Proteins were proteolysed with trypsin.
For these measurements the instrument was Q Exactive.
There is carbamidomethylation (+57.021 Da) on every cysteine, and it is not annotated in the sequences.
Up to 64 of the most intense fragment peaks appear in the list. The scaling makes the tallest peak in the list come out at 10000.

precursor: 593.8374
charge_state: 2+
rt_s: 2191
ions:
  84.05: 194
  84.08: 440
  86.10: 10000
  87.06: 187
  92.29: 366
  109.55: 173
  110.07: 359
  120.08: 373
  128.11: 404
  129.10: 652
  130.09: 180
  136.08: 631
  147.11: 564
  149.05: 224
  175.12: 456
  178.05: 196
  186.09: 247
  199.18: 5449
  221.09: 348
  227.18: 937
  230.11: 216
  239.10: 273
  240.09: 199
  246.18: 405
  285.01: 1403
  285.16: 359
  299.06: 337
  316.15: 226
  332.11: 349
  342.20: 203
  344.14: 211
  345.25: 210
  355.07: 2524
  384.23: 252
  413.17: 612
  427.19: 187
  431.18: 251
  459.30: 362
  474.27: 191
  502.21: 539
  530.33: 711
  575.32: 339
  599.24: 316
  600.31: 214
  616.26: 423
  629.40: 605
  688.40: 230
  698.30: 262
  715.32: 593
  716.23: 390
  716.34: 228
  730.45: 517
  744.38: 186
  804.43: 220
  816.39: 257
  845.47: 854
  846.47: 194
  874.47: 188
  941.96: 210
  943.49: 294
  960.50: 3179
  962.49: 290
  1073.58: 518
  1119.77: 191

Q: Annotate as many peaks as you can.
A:
m/z 147.11: y1+
m/z 246.18: y2+
m/z 345.25: y3+
m/z 459.30: y4+
m/z 530.33: y5+
m/z 629.40: y6+
m/z 730.45: y7+
m/z 845.47: y8+
m/z 960.50: y9+
m/z 1073.58: y10+
m/z 227.18: b2+
m/z 342.20: b3+
m/z 129.10: y1-H2O+
m/z 130.09: y1-NH3+
m/z 943.49: y9-NH3+
m/z 199.18: a2+
m/z 186.09: AN internal
m/z 285.16: VAN internal
m/z 316.15: DTV internal
m/z 332.11: DDT internal
m/z 344.14: IDD internal
m/z 384.23: VANV internal
m/z 431.18: DDTV internal
m/z 84.08: K-NH3 immonium
m/z 86.10: L/I immonium
m/z 87.06: N immonium

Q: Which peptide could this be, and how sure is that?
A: IIDDTVANVVK
Chance of being right: 99%

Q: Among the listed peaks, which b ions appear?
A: b2 and b3.

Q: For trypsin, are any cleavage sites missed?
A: No, none.